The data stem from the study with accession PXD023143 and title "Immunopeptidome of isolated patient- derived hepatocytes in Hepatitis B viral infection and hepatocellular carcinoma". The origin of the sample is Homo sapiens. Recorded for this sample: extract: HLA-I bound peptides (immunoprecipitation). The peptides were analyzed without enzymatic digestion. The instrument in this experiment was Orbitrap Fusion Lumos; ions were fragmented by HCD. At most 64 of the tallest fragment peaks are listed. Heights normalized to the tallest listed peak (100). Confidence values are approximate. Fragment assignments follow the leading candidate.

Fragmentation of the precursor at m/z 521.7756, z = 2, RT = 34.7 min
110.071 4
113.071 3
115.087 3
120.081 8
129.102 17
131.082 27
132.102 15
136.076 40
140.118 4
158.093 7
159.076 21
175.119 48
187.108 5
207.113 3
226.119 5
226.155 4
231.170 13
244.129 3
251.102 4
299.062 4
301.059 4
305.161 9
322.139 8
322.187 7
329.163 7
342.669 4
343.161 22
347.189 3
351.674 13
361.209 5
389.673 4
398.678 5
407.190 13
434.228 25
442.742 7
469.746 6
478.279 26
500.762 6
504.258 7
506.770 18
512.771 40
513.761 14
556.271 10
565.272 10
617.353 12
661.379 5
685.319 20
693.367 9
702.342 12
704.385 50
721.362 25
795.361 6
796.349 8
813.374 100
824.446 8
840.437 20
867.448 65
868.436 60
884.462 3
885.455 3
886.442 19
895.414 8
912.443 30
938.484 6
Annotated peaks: 175.12 y1 +R, 322.19 y2 +F, 478.28 y4 +GV, 361.21 y6++ +SR, 442.74 y7++ +Y, 159.08 b2 +SA, 322.14 b3 +Y, 565.27 b5 +SR, 721.36 b7 +GV, 868.44 b8 +F, 158.09 y1-NH3, 305.16 y2-NH3, 617.35 y5-NH3, 704.39 y6-NH3, 867.45 y7-NH3, 434.23 y7-NH3++, 938.48 y8-NH3, 469.75 y8-NH3++, 131.08 a2, 693.37 a7, 840.44 a8, 512.77 parent-H2O++, 251.10 internal YS, 120.08 imm. F, 136.08 imm. Y
Candidates:
1. SAYSRGVFR	0.99
PTMs: none | Chemical formula: C46H71N15O13 | Error: +1.0 ppm | Backbone bonds with an ion: 5 of 8 | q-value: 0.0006 | Residues the ladder does not order: S1-A2, S4-R5, G6-V7
Looks chimeric with: KPESNEQVL [z=2] - 132.10 y1, 226.16 b2, 231.17 y2, 556.27 b5, 685.32 b6, 813.37 b7, 912.44 b8